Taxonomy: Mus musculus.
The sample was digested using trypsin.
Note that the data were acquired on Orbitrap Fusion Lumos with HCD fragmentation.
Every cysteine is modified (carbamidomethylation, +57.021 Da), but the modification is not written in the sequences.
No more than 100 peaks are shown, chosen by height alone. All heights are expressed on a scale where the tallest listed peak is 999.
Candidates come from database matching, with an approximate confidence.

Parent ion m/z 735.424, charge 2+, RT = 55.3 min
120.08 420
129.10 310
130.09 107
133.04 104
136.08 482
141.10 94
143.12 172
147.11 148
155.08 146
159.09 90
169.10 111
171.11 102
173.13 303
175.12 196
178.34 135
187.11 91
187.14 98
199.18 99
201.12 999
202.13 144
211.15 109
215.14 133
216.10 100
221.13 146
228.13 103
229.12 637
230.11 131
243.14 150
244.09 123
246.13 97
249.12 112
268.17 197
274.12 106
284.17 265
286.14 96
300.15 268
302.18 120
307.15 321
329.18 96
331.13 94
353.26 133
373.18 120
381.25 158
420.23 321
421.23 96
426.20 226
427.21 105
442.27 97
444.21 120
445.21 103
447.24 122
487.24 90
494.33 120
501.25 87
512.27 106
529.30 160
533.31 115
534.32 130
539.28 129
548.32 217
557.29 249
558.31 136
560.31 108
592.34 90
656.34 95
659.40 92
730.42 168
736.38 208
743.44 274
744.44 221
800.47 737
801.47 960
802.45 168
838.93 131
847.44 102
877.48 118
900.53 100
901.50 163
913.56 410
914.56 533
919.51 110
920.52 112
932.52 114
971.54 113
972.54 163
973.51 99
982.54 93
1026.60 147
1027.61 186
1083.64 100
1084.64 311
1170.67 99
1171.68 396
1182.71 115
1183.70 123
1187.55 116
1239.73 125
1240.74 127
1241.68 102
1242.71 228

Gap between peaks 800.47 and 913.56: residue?
Between the peaks lies a gap of 113.09, matching leucine or isoleucine (L/I), for which the residue mass is 113.08.

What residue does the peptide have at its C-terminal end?
Residue: lysine (K).

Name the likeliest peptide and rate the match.
DIASGLIGPLILCK
Match confidence: near certain, 99%

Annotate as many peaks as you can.
| m/z | ion |
|---|---|
| 129.10 | y(1)-H2O |
| 130.09 | y(1)-NH3 |
| 133.04 | immonium C(cam) |
| 147.11 | y(1) |
| 201.12 | a(2) |
| 202.13 | a(2) 13C |
| 216.10 | ASG internal |
| 229.12 | b(2) |
| 268.17 | IGP internal |
| 300.15 | b(3) |
| 307.15 | y(2) |
| 329.18 | IASG internal |
| 381.25 | LIGP internal |
| 420.23 | y(3) |
| 421.23 | y(3) 13C |
| 426.20 | b(5)-H2O |
| 444.21 | b(5) |
| 529.30 | a(6) |
| 533.31 | y(4) |
| 539.28 | b(6)-H2O |
| 557.29 | b(6) |
| 743.44 | y(6) |
| 800.47 | y(7) |
| 913.56 | y(8) |

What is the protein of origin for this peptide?
Ceruloplasmin (Cp, Q61147), residues 187 to 200.